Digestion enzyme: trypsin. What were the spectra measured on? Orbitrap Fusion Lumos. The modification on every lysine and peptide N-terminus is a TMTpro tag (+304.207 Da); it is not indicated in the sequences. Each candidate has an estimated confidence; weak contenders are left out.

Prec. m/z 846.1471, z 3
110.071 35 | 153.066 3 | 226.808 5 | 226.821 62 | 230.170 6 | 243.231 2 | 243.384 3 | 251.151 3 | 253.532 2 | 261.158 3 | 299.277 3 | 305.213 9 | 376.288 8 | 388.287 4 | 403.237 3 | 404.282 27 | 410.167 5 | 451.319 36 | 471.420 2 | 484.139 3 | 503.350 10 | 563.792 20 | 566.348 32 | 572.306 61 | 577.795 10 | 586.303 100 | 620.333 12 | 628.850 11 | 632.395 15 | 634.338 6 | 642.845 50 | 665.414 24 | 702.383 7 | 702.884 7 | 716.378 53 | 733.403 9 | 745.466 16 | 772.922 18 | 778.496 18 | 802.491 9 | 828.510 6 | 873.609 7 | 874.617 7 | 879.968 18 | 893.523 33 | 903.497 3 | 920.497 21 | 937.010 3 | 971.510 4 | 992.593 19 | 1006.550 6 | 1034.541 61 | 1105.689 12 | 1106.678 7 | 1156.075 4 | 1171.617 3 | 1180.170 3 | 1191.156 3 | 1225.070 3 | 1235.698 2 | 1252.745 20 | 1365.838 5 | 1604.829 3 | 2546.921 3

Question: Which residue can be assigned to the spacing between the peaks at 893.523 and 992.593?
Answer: Difference 99.070, in line with valine (V) (residue mass 99.068).

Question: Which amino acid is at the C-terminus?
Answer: K, that is, lysine.

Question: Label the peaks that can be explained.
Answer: 110.07 is H immonium; 251.15 is HL internal; 261.16 is LF internal; 305.21 is cleaved tag; 376.29 is a1; 404.28 is b1; 451.32 is y1; 503.35 is b2; 566.35 is y2; 577.80 is b9-NH3++; 586.30 is b9++; 634.34 is b10-NH3++; 642.85 is b10++; 665.41 is y3; 716.38 is b11++; 772.92 is b12++; 778.50 is y4; 879.97 is b14++; 893.52 is y5; 920.50 is b7; 937.01 is y14-NH3++; 992.59 is y6; 1006.55 is a8; 1034.54 is b8; 1252.75 is y8; 1365.84 is y9

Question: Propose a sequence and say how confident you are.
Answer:
- VVSGGTDNHLFLVDLVDK (99%)